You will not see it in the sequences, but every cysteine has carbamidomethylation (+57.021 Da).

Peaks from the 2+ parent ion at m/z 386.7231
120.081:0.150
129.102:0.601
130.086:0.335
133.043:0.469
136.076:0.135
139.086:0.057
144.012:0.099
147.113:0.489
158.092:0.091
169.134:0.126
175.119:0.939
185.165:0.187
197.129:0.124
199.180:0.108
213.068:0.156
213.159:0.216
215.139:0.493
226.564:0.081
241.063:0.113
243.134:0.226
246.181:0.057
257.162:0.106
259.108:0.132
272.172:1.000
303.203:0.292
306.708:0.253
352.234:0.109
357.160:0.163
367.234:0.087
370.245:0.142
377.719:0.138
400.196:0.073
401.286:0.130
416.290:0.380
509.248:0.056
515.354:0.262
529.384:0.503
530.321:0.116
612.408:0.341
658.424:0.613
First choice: CPVIGVK 99%
Mods: only the fixed ones
Error: +0.5 ppm
Backbone bonds with an ion: 6 of 6
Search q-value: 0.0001
Protein match: NAD kinase (nadK, H9UAJ3)
Species: Fervidobacterium pennivorans
Measured neutral mass: 771.432 Da
Peak assignments: y1-H2O (129.102), y1 (147.113), a1 (133.043), y4 (416.290), y6 (612.408), y1-NH3 (130.086), y3 (303.203), y5 (515.354), y6(2+) (306.708), b3 (357.160), precursor-H2O(2+) (377.719), PVIG internal (367.234), y2 (246.181)

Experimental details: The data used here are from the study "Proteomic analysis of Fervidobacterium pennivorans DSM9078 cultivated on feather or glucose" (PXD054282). Organism of origin: Fervidobacterium pennivorans DSM 9078. Conditions of this sample: strain: DSM 9078; genome: CP003260. Digestion protease: trypsin. Spectrometer: Orbitrap Exploris 480.